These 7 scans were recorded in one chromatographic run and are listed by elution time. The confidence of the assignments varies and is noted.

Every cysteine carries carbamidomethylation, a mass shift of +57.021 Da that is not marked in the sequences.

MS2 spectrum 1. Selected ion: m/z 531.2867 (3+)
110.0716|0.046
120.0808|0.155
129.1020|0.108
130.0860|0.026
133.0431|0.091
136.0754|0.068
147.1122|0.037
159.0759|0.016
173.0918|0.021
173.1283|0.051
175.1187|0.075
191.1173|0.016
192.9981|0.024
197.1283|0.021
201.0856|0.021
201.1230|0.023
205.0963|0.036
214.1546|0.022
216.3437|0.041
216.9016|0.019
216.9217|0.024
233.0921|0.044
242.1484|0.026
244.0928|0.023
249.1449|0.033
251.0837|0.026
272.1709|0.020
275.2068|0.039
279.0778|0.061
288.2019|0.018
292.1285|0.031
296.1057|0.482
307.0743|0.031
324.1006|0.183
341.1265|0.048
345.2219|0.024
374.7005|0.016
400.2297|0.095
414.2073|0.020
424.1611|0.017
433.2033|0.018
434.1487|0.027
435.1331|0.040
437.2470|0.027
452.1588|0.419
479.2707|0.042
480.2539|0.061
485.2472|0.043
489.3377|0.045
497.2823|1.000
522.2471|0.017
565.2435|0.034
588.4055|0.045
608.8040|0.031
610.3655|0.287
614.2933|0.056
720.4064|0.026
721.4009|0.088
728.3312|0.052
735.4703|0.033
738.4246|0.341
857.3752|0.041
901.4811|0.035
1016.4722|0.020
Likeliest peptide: [Acetyl]-RTNAENEFVTIKK, outside chance
Peak annotations:
110.0716|0.046 [unknown]
120.0808|0.155 [F immonium]
129.1020|0.108 [y1-H2O]
130.0860|0.026 [y1-NH3]
133.0431|0.091 [unknown]
136.0754|0.068 [unknown]
147.1122|0.037 [y1]
159.0759|0.016 [unknown]
173.0918|0.021 [unknown]
173.1283|0.051 [unknown]
175.1187|0.075 [unknown]
191.1173|0.016 [unknown]
192.9981|0.024 [unknown]
197.1283|0.021 [unknown]
201.0856|0.021 [unknown]
201.1230|0.023 [unknown]
205.0963|0.036 [unknown]
214.1546|0.022 [unknown]
216.3437|0.041 [unknown]
216.9016|0.019 [unknown]
216.9217|0.024 [unknown]
233.0921|0.044 [unknown]
242.1484|0.026 [unknown]
244.0928|0.023 [unknown]
249.1449|0.033 [unknown]
251.0837|0.026 [unknown]
272.1709|0.020 [a2]
275.2068|0.039 [y2]
279.0778|0.061 [unknown]
288.2019|0.018 [unknown]
292.1285|0.031 [unknown]
296.1057|0.482 [unknown]
307.0743|0.031 [unknown]
324.1006|0.183 [unknown]
341.1265|0.048 [unknown]
345.2219|0.024 [unknown]
374.7005|0.016 [unknown]
400.2297|0.095 [unknown]
414.2073|0.020 [b3]
424.1611|0.017 [unknown]
433.2033|0.018 [unknown]
434.1487|0.027 [unknown]
435.1331|0.040 [unknown]
437.2470|0.027 [unknown]
452.1588|0.419 [unknown]
479.2707|0.042 [unknown]
480.2539|0.061 [unknown]
485.2472|0.043 [b4]
489.3377|0.045 [y4]
497.2823|1.000 [unknown]
522.2471|0.017 [unknown]
565.2435|0.034 [unknown]
588.4055|0.045 [y5]
608.8040|0.031 [unknown]
610.3655|0.287 [unknown]
614.2933|0.056 [b5]
720.4064|0.026 [unknown]
721.4009|0.088 [unknown]
728.3312|0.052 [b6]
735.4703|0.033 [y6]
738.4246|0.341 [unknown]
857.3752|0.041 [b7]
901.4811|0.035 [unknown]
1016.4722|0.020 [unknown]

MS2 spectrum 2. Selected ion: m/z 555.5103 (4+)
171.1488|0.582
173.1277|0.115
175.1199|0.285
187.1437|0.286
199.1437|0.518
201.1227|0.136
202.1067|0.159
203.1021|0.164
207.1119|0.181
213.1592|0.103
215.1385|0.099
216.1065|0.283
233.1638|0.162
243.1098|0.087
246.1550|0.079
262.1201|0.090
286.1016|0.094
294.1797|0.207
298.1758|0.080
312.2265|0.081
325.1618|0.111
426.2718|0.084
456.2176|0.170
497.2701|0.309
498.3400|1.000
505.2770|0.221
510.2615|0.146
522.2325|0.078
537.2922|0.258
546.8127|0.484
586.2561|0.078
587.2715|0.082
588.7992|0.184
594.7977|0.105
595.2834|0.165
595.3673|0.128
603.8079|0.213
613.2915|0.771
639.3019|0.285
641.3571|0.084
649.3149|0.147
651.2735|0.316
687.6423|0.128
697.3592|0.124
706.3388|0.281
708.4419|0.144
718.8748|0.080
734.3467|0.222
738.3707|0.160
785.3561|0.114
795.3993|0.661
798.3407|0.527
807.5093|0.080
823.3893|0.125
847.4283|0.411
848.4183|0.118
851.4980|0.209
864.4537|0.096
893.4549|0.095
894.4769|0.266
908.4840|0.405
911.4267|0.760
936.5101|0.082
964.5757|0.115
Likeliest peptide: ASFNH[Oxidation]FDKDHGGALGPEEFK, outside chance; or ASFNHFDKDH[Oxidation]GGALGPEEFK, outside chance
These differ only in where the modification sits.
Peak annotations, taking the likeliest candidate:
171.1488|0.582 [unknown]
173.1277|0.115 [unknown]
175.1199|0.285 [unknown]
187.1437|0.286 [unknown]
199.1437|0.518 [unknown]
201.1227|0.136 [unknown]
202.1067|0.159 [unknown]
203.1021|0.164 [unknown]
207.1119|0.181 [unknown]
213.1592|0.103 [unknown]
215.1385|0.099 [unknown]
216.1065|0.283 [unknown]
233.1638|0.162 [unknown]
243.1098|0.087 [unknown]
246.1550|0.079 [unknown]
262.1201|0.090 [unknown]
286.1016|0.094 [unknown]
294.1797|0.207 [y2]
298.1758|0.080 [unknown]
312.2265|0.081 [unknown]
325.1618|0.111 [y5²⁺]
426.2718|0.084 [unknown]
456.2176|0.170 [unknown]
497.2701|0.309 [unknown]
498.3400|1.000 [unknown]
505.2770|0.221 [unknown]
510.2615|0.146 [unknown]
522.2325|0.078 [unknown]
537.2922|0.258 [unknown]
546.8127|0.484 [unknown]
586.2561|0.078 [unknown]
587.2715|0.082 [unknown]
588.7992|0.184 [unknown]
594.7977|0.105 [unknown]
595.2834|0.165 [unknown]
595.3673|0.128 [unknown]
603.8079|0.213 [unknown]
613.2915|0.771 [unknown]
639.3019|0.285 [unknown]
641.3571|0.084 [unknown]
649.3149|0.147 [y5]
651.2735|0.316 [unknown]
687.6423|0.128 [unknown]
697.3592|0.124 [unknown]
706.3388|0.281 [y6]
708.4419|0.144 [unknown]
718.8748|0.080 [unknown]
734.3467|0.222 [unknown]
738.3707|0.160 [unknown]
785.3561|0.114 [unknown]
795.3993|0.661 [unknown]
798.3407|0.527 [unknown]
807.5093|0.080 [unknown]
823.3893|0.125 [unknown]
847.4283|0.411 [unknown]
848.4183|0.118 [unknown]
851.4980|0.209 [unknown]
864.4537|0.096 [unknown]
893.4549|0.095 [unknown]
894.4769|0.266 [unknown]
908.4840|0.405 [unknown]
911.4267|0.760 [unknown]
936.5101|0.082 [unknown]
964.5757|0.115 [unknown]

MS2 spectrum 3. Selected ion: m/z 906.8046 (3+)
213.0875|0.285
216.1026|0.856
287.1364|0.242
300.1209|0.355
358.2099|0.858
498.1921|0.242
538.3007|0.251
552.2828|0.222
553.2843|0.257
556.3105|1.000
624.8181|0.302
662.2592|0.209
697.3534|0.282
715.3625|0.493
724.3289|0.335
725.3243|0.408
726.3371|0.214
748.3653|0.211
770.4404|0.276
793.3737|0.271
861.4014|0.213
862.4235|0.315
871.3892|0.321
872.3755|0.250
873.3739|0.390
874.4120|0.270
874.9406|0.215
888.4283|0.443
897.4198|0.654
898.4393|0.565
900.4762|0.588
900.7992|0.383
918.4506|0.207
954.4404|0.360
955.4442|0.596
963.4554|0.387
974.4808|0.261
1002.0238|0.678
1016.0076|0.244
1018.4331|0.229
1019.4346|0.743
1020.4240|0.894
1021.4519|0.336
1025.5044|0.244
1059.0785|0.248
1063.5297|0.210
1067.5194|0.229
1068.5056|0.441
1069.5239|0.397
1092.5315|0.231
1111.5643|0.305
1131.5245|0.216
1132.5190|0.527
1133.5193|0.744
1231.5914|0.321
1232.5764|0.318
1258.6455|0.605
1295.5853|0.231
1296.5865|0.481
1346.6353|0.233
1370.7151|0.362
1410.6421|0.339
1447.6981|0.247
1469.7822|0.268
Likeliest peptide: EEQSKIPEGIHVDSDGLITIPTPNK at M+1, probable
Peak annotations:
213.0875|0.285 [unknown]
216.1026|0.856 [unknown]
287.1364|0.242 [unknown]
300.1209|0.355 [unknown]
358.2099|0.858 [y3]
498.1921|0.242 [unknown]
538.3007|0.251 [y5-H2O]
552.2828|0.222 [unknown]
553.2843|0.257 [unknown]
556.3105|1.000 [y5]
624.8181|0.302 [b11²⁺]
662.2592|0.209 [unknown]
697.3534|0.282 [b6-H2O]
715.3625|0.493 [b6]
724.3289|0.335 [unknown]
725.3243|0.408 [unknown]
726.3371|0.214 [unknown]
748.3653|0.211 [unknown]
770.4404|0.276 [y7]
793.3737|0.271 [unknown]
861.4014|0.213 [b16²⁺]
862.4235|0.315 [unknown]
871.3892|0.321 [unknown]
872.3755|0.250 [unknown]
873.3739|0.390 [unknown]
874.4120|0.270 [unknown]
874.9406|0.215 [unknown]
888.4283|0.443 [unknown]
897.4198|0.654 [unknown]
898.4393|0.565 [unknown]
900.4762|0.588 [prec-H2O³⁺]
900.7992|0.383 [prec-NH3³⁺]
918.4506|0.207 [unknown]
954.4404|0.360 [unknown]
955.4442|0.596 [unknown]
963.4554|0.387 [unknown]
974.4808|0.261 [b18²⁺]
1002.0238|0.678 [y19²⁺]
1016.0076|0.244 [b19-H2O²⁺]
1018.4331|0.229 [unknown]
1019.4346|0.743 [unknown]
1020.4240|0.894 [unknown]
1021.4519|0.336 [unknown]
1025.5044|0.244 [unknown]
1059.0785|0.248 [unknown]
1063.5297|0.210 [unknown]
1067.5194|0.229 [unknown]
1068.5056|0.441 [unknown]
1069.5239|0.397 [unknown]
1092.5315|0.231 [unknown]
1111.5643|0.305 [b10]
1131.5245|0.216 [unknown]
1132.5190|0.527 [unknown]
1133.5193|0.744 [unknown]
1231.5914|0.321 [b11-NH3]
1232.5764|0.318 [unknown]
1258.6455|0.605 [unknown]
1295.5853|0.231 [unknown]
1296.5865|0.481 [unknown]
1346.6353|0.233 [unknown]
1370.7151|0.362 [y13]
1410.6421|0.339 [unknown]
1447.6981|0.247 [unknown]
1469.7822|0.268 [y14]

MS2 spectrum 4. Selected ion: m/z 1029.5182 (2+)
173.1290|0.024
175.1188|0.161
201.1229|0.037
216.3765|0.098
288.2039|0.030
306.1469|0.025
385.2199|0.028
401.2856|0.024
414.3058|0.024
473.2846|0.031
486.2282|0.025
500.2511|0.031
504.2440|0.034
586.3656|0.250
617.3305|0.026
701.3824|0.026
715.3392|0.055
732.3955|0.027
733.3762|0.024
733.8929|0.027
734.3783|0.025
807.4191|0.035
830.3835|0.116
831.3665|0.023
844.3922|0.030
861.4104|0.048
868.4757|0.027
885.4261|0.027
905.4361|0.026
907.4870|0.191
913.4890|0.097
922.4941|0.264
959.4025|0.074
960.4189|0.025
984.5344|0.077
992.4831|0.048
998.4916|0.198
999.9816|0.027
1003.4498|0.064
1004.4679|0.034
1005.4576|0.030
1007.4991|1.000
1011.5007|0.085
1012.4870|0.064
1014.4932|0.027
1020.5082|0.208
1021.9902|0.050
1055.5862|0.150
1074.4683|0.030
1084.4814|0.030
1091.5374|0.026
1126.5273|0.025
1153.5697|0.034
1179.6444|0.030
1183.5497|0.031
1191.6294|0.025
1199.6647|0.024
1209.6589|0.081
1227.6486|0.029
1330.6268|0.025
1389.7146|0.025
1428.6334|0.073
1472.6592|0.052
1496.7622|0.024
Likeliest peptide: ILATPPQEDAPSVDIANIR, carrying a potassium ion in place of a proton (+37.956 Da) at an undetermined site, uncertain
Peak annotations:
173.1290|0.024 [unknown]
175.1188|0.161 [y1]
201.1229|0.037 [unknown]
216.3765|0.098 [unknown]
288.2039|0.030 [y2]
306.1469|0.025 [unknown]
385.2199|0.028 [y3-NH3]
401.2856|0.024 [unknown]
414.3058|0.024 [unknown]
473.2846|0.031 [y4]
486.2282|0.025 [unknown]
500.2511|0.031 [unknown]
504.2440|0.034 [unknown]
586.3656|0.250 [y5]
617.3305|0.026 [unknown]
701.3824|0.026 [y6]
715.3392|0.055 [unknown]
732.3955|0.027 [unknown]
733.3762|0.024 [unknown]
733.8929|0.027 [unknown]
734.3783|0.025 [unknown]
807.4191|0.035 [unknown]
830.3835|0.116 [y15²⁺]
831.3665|0.023 [unknown]
844.3922|0.030 [unknown]
861.4104|0.048 [unknown]
868.4757|0.027 [unknown]
885.4261|0.027 [unknown]
905.4361|0.026 [unknown]
907.4870|0.191 [unknown]
913.4890|0.097 [unknown]
922.4941|0.264 [unknown]
959.4025|0.074 [unknown]
960.4189|0.025 [unknown]
984.5344|0.077 [y9]
992.4831|0.048 [unknown]
998.4916|0.198 [unknown]
999.9816|0.027 [unknown]
1003.4498|0.064 [b9]
1004.4679|0.034 [unknown]
1005.4576|0.030 [unknown]
1007.4991|1.000 [unknown]
1011.5007|0.085 [unknown]
1012.4870|0.064 [unknown]
1014.4932|0.027 [unknown]
1020.5082|0.208 [prec-H2O²⁺]
1021.9902|0.050 [unknown]
1055.5862|0.150 [y10]
1074.4683|0.030 [b10]
1084.4814|0.030 [unknown]
1091.5374|0.026 [unknown]
1126.5273|0.025 [unknown]
1153.5697|0.034 [y11-NH3]
1179.6444|0.030 [unknown]
1183.5497|0.031 [unknown]
1191.6294|0.025 [unknown]
1199.6647|0.024 [unknown]
1209.6589|0.081 [unknown]
1227.6486|0.029 [unknown]
1330.6268|0.025 [unknown]
1389.7146|0.025 [unknown]
1428.6334|0.073 [unknown]
1472.6592|0.052 [b14]
1496.7622|0.024 [unknown]

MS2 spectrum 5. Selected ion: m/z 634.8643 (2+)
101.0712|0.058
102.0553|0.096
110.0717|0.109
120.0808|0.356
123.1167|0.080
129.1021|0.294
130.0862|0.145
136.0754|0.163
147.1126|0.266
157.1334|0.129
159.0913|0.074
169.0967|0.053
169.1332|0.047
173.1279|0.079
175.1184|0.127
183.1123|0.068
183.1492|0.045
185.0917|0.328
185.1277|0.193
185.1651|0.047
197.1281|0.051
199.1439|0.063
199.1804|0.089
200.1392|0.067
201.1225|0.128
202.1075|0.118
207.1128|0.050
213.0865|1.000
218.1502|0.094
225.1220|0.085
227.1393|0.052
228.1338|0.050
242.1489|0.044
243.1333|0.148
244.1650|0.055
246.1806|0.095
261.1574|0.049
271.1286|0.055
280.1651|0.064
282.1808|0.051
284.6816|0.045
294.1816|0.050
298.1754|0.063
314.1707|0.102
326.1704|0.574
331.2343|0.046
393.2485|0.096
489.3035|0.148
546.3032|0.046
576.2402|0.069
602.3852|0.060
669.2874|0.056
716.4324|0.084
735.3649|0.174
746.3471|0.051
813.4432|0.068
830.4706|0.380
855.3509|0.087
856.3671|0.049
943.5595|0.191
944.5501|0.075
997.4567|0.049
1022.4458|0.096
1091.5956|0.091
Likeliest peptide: [Delta:H(2)C(2)]-ADLINNLGTIAK, probable
Peak annotations:
101.0712|0.058 [unknown]
102.0553|0.096 [unknown]
110.0717|0.109 [unknown]
120.0808|0.356 [unknown]
123.1167|0.080 [unknown]
129.1021|0.294 [y1-H2O]
130.0862|0.145 [y1-NH3]
136.0754|0.163 [unknown]
147.1126|0.266 [y1]
157.1334|0.129 [int IA-CO]
159.0913|0.074 [unknown]
169.0967|0.053 [unknown]
169.1332|0.047 [unknown]
173.1279|0.079 [unknown]
175.1184|0.127 [unknown]
183.1123|0.068 [unknown]
183.1492|0.045 [unknown]
185.0917|0.328 [a2]
185.1277|0.193 [int IA]
185.1651|0.047 [unknown]
197.1281|0.051 [unknown]
199.1439|0.063 [unknown]
199.1804|0.089 [unknown]
200.1392|0.067 [y2-H2O]
201.1225|0.128 [y2-NH3]
202.1075|0.118 [unknown]
207.1128|0.050 [unknown]
213.0865|1.000 [b2]
218.1502|0.094 [y2]
225.1220|0.085 [unknown]
227.1393|0.052 [unknown]
228.1338|0.050 [int IN]
242.1489|0.044 [unknown]
243.1333|0.148 [unknown]
244.1650|0.055 [unknown]
246.1806|0.095 [unknown]
261.1574|0.049 [unknown]
271.1286|0.055 [unknown]
280.1651|0.064 [unknown]
282.1808|0.051 [unknown]
284.6816|0.045 [unknown]
294.1816|0.050 [unknown]
298.1754|0.063 [a3]
314.1707|0.102 [unknown]
326.1704|0.574 [b3]
331.2343|0.046 [y3]
393.2485|0.096 [unknown]
489.3035|0.148 [y5]
546.3032|0.046 [unknown]
576.2402|0.069 [unknown]
602.3852|0.060 [y6]
669.2874|0.056 [unknown]
716.4324|0.084 [y7]
735.3649|0.174 [unknown]
746.3471|0.051 [unknown]
813.4432|0.068 [y8-NH3]
830.4706|0.380 [y8]
855.3509|0.087 [unknown]
856.3671|0.049 [unknown]
943.5595|0.191 [y9]
944.5501|0.075 [unknown]
997.4567|0.049 [unknown]
1022.4458|0.096 [unknown]
1091.5956|0.091 [unknown]

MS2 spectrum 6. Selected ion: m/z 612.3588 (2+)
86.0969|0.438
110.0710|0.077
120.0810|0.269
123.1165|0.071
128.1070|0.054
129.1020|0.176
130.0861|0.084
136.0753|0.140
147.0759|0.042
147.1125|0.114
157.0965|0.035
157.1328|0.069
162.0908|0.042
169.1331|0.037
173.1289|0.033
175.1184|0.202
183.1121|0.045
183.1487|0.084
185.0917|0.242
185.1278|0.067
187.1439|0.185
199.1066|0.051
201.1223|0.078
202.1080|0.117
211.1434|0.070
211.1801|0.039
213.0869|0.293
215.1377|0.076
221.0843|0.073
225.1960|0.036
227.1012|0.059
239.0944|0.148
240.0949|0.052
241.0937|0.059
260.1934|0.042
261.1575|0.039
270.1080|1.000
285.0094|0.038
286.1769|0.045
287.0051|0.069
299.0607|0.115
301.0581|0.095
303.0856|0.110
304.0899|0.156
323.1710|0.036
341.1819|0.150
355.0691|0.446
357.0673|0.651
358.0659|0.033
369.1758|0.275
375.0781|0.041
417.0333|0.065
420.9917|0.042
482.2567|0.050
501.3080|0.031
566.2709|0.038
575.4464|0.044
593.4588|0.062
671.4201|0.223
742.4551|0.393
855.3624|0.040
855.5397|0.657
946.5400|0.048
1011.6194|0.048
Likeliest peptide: [Delta:H(2)C(2)]-DAGVIAGLNVLR, favoured
Peak annotations:
86.0969|0.438 [L/I immonium]
110.0710|0.077 [unknown]
120.0810|0.269 [unknown]
123.1165|0.071 [unknown]
128.1070|0.054 [unknown]
129.1020|0.176 [int GV-CO]
130.0861|0.084 [unknown]
136.0753|0.140 [unknown]
147.0759|0.042 [unknown]
147.1125|0.114 [unknown]
157.0965|0.035 [int GV]
157.1328|0.069 [int IA-CO]
162.0908|0.042 [unknown]
169.1331|0.037 [unknown]
173.1289|0.033 [unknown]
175.1184|0.202 [y1]
183.1121|0.045 [unknown]
183.1487|0.084 [unknown]
185.0917|0.242 [a2]
185.1278|0.067 [int IA]
187.1439|0.185 [unknown]
199.1066|0.051 [unknown]
201.1223|0.078 [unknown]
202.1080|0.117 [unknown]
211.1434|0.070 [unknown]
211.1801|0.039 [unknown]
213.0869|0.293 [b2]
215.1377|0.076 [unknown]
221.0843|0.073 [unknown]
225.1960|0.036 [unknown]
227.1012|0.059 [unknown]
239.0944|0.148 [unknown]
240.0949|0.052 [unknown]
241.0937|0.059 [unknown]
260.1934|0.042 [unknown]
261.1575|0.039 [unknown]
270.1080|1.000 [b3]
285.0094|0.038 [unknown]
286.1769|0.045 [unknown]
287.0051|0.069 [unknown]
299.0607|0.115 [unknown]
301.0581|0.095 [unknown]
303.0856|0.110 [unknown]
304.0899|0.156 [unknown]
323.1710|0.036 [unknown]
341.1819|0.150 [a4]
355.0691|0.446 [unknown]
357.0673|0.651 [unknown]
358.0659|0.033 [unknown]
369.1758|0.275 [b4]
375.0781|0.041 [unknown]
417.0333|0.065 [unknown]
420.9917|0.042 [unknown]
482.2567|0.050 [b5]
501.3080|0.031 [y4]
566.2709|0.038 [unknown]
575.4464|0.044 [unknown]
593.4588|0.062 [unknown]
671.4201|0.223 [y6]
742.4551|0.393 [y7]
855.3624|0.040 [unknown]
855.5397|0.657 [y8]
946.5400|0.048 [unknown]
1011.6194|0.048 [y10]

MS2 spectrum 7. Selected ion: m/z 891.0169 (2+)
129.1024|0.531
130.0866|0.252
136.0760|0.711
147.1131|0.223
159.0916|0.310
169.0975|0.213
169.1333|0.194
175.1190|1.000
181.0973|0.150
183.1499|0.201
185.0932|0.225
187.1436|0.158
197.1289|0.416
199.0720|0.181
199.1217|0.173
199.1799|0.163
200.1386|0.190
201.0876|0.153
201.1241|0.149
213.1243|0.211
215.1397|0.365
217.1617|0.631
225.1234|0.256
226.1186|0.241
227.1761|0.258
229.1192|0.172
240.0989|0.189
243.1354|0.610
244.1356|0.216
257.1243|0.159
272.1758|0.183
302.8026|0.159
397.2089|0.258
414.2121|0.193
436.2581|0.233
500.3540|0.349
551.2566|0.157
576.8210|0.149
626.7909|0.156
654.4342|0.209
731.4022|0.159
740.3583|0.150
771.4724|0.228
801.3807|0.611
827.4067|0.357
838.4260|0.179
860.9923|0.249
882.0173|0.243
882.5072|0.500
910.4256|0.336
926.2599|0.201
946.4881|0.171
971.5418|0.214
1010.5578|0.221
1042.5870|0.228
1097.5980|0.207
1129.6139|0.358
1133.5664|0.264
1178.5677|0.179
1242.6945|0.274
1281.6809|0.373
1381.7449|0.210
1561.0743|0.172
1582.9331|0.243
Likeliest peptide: [Acetyl]-RQVLLSAAEAAEVILR, probable
Peak annotations:
129.1024|0.531 [unknown]
130.0866|0.252 [unknown]
136.0760|0.711 [unknown]
147.1131|0.223 [unknown]
159.0916|0.310 [unknown]
169.0975|0.213 [unknown]
169.1333|0.194 [unknown]
175.1190|1.000 [y1]
181.0973|0.150 [unknown]
183.1499|0.201 [unknown]
185.0932|0.225 [unknown]
187.1436|0.158 [unknown]
197.1289|0.416 [unknown]
199.0720|0.181 [unknown]
199.1217|0.173 [b1]
199.1799|0.163 [unknown]
200.1386|0.190 [unknown]
201.0876|0.153 [unknown]
201.1241|0.149 [unknown]
213.1243|0.211 [unknown]
215.1397|0.365 [unknown]
217.1617|0.631 [unknown]
225.1234|0.256 [unknown]
226.1186|0.241 [unknown]
227.1761|0.258 [unknown]
229.1192|0.172 [unknown]
240.0989|0.189 [unknown]
243.1354|0.610 [unknown]
244.1356|0.216 [unknown]
257.1243|0.159 [unknown]
272.1758|0.183 [unknown]
302.8026|0.159 [unknown]
397.2089|0.258 [unknown]
414.2121|0.193 [unknown]
436.2581|0.233 [unknown]
500.3540|0.349 [y4]
551.2566|0.157 [unknown]
576.8210|0.149 [b11²⁺]
626.7909|0.156 [unknown]
654.4342|0.209 [unknown]
731.4022|0.159 [unknown]
740.3583|0.150 [unknown]
771.4724|0.228 [y7]
801.3807|0.611 [unknown]
827.4067|0.357 [unknown]
838.4260|0.179 [unknown]
860.9923|0.249 [unknown]
882.0173|0.243 [prec-H2O²⁺]
882.5072|0.500 [prec-NH3²⁺]
910.4256|0.336 [unknown]
926.2599|0.201 [unknown]
946.4881|0.171 [unknown]
971.5418|0.214 [y9]
1010.5578|0.221 [b9]
1042.5870|0.228 [y10]
1097.5980|0.207 [unknown]
1129.6139|0.358 [y11]
1133.5664|0.264 [unknown]
1178.5677|0.179 [unknown]
1242.6945|0.274 [y12]
1281.6809|0.373 [b12]
1381.7449|0.210 [unknown]
1561.0743|0.172 [unknown]
1582.9331|0.243 [y15]

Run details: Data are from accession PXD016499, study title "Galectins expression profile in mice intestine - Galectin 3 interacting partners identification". Derived from Mus musculus. Recorded for this sample: strain: C57BL/6; material: jejunum enterocytes. Protease for the digest: trypsin. Fragmentation | HCD.